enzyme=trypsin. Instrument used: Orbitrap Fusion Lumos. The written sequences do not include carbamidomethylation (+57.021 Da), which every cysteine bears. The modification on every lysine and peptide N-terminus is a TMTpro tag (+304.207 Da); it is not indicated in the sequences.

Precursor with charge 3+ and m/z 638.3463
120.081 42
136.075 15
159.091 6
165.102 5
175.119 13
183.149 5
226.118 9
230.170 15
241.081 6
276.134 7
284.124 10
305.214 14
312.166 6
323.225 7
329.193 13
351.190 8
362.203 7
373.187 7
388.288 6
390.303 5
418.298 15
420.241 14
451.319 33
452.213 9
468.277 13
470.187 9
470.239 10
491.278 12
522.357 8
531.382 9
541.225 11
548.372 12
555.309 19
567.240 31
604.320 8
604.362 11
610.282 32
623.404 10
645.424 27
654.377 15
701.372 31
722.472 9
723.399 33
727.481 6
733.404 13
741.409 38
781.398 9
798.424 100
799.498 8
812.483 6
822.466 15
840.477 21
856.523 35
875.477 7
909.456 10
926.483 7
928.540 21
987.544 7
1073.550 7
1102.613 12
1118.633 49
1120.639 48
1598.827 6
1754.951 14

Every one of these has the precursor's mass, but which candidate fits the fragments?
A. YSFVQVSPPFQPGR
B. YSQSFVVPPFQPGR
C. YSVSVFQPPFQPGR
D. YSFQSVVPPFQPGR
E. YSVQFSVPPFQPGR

C. Matched b and y ions stand at 9 for A, 9 for B, 15 for C, 9 for D and 10 for E.

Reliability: firm, 99%
Fragment matches: imm(F) 120.08; imm(Y) 136.08; y3²⁺ 165.10; y1 175.12; internal-QP 226.12; internal-FQ 276.13; tag ion 305.21; y3-NH3 312.17; y3 329.19; y6²⁺ 351.19; internal-FQP 373.19; b1 468.28; internal-FQPP 470.24; b2 555.31; y5 604.32; b3 654.38; y6 701.37; b4-H2O 723.40; b4 741.41; y7-NH3 781.40; y7 798.42; a5 812.48; b5-H2O 822.47; b5 840.48; y8-NH3 909.46; y8 926.48; b6 987.54; y9 1073.55